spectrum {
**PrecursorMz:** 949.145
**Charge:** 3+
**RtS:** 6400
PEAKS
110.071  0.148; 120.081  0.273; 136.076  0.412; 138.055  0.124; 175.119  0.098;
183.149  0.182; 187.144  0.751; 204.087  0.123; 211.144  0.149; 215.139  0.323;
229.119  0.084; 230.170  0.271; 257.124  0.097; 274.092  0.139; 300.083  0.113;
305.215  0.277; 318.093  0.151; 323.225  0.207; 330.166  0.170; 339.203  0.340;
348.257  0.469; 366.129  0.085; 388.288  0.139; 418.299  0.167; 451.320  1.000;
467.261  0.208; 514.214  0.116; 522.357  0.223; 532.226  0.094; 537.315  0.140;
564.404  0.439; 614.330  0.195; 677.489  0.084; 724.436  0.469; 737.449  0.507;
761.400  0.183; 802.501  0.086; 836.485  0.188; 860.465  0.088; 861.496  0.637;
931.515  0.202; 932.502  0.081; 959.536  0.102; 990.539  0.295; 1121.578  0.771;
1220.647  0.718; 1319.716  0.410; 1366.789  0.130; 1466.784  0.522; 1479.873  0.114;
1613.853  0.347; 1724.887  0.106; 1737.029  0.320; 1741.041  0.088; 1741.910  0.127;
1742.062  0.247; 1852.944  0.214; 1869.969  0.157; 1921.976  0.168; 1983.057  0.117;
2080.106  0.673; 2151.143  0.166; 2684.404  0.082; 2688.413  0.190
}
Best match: TLDSDYAPLQQFFVVMEHC[Carbamidomethyl]LK[TMTpro]
How sure: 99%
Other candidates: none close
Modified residues: carbamidomethylation on C19 and a TMTpro tag on K21
Calculated monoisotopic mass: 2844.4151 Da
Share of listed intensity explained: 70%
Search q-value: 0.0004
Protein match: Protein RUFY3 (Rufy3, Q5FVJ0)
Location: 93-113
Species: Rattus norvegicus
Neutral mass: 2844.413 Da
Order not shown by the fragments: T1-L2, S4-D5
Ions assigned:
110.07	imm. H
120.08	imm. F
136.08	imm. Y
183.15	int(PL-28)
187.14	a2
211.14	int(PL)
215.14	b2
229.12	int(LD)
257.12	int(QQ)
300.08	int(DSD-18)
305.22	whole tag
318.09	int(DSD)
330.17	b3
339.20	int(PLQ)
366.13	int(SDY)
451.32	y1
467.26	int(PLQQ)
514.21	b5-18
532.23	b5
564.40	y2
614.33	int(PLQQF)
724.44	y3
761.40	int(PLQQFF)
861.50	y4
990.54	y5
1121.58	y6
1220.65	y7
1319.72	y8
1466.78	y9
1613.85	y10
1741.91	y11
1852.94	y12-17
1869.97	y12
1983.06	y13
2080.11	y14
2151.14	y15

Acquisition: The sample originates from Rattus norvegicus. Sample conditions: material: hippocampus; time: young adult (8 weeks old at start); tmt mix: ethanol gavage and water gavage rats; fraction: 6. The proteins underwent trypsin digestion. Instrument | Q Exactive HF.